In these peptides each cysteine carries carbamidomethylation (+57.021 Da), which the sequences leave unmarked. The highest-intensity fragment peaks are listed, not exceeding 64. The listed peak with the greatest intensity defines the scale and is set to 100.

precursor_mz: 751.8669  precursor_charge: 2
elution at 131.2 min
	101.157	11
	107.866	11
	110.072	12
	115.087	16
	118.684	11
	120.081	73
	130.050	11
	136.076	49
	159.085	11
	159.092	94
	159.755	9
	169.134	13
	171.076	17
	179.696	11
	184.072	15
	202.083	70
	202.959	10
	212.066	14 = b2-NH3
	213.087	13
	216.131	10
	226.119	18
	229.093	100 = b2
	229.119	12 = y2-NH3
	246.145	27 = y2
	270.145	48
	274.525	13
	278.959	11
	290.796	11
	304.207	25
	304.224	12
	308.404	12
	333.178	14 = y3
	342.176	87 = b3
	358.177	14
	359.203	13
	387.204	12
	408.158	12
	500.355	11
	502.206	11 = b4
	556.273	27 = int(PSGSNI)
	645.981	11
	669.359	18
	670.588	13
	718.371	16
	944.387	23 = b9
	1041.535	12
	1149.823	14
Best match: NNLCPSGSNIISNL, high
Mods: only the fixed ones
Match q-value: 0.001
Observed mass: 1501.719 Da
Order taken from the database: P5-N9, N13-L14

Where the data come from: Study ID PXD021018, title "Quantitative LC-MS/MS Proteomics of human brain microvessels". The sample was prepared from Homo sapiens. The sample: material: brain microvessels; extract: tryptic peptides (FASP). Proteolysis was carried out with trypsin. For these measurements the instrument was Q Exactive HF and fragmentation was done by HCD.